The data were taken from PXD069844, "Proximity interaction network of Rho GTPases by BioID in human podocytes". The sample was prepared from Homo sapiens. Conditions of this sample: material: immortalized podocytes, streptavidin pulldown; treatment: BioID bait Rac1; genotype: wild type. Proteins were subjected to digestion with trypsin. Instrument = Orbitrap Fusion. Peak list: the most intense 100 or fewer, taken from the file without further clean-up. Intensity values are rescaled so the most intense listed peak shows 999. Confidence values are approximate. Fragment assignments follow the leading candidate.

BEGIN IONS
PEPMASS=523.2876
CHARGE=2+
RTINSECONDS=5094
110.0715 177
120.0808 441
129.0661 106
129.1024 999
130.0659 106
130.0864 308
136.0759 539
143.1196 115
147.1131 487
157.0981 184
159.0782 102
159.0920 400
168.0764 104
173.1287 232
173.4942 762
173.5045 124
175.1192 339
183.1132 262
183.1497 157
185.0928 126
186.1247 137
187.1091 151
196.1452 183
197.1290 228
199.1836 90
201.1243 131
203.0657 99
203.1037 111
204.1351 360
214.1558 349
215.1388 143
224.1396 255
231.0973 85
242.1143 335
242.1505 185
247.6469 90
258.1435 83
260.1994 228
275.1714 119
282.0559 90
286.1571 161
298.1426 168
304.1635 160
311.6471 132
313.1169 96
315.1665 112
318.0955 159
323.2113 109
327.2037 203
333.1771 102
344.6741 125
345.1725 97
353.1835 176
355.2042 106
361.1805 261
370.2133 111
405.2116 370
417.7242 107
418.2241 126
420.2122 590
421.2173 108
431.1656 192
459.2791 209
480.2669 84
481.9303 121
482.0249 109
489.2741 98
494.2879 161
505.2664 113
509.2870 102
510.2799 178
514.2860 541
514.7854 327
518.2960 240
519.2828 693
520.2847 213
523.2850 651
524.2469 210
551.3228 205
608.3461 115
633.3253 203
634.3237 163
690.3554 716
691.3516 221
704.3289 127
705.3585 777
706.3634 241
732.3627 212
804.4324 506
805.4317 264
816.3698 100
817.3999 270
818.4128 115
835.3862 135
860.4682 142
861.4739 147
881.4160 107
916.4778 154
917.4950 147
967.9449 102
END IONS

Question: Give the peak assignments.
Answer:
- 147.1131: y_1 +K
- 204.1351: y_2 +G
- 333.1771: y_3 +E
- 420.2122: y_4 +S
- 519.2828: y_5 +V
- 705.3585: y_6 +W
- 353.1835: y_6^2
- 804.4324: y_7 +V
- 242.1505: b_2 +QL
- 129.1024: y_1-H2O
- 130.0864: y_1-NH3
- 186.1247: y_2-H2O
- 187.1091: y_2-NH3
- 315.1665: y_3-H2O
- 344.6741: y_6-NH3^2
- 224.1396: b_2-H2O
- 323.2113: b_3-H2O
- 509.2870: b_4-H2O
- 510.2799: b_4-NH3
- 214.1558: a_2
- 514.2860: precursor-H2O^2
- 159.0920: imm(W)
- 345.1725: y_6-NH3^2 M+1
- 421.2173: y_4 M+1
- 514.7854: precursor-H2O^2 M+1
- 520.2847: y_5 M+1
- 706.3634: y_6 M+1
- 805.4317: y_7 M+1

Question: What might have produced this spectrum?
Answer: QLVWVSEGK
Probability correct: 99%

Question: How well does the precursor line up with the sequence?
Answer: theoretical_mz=523.2875; error=+0.2 ppm.

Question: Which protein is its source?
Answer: Tight junction protein 1 (TJP1, Q07157), residues 796 to 804.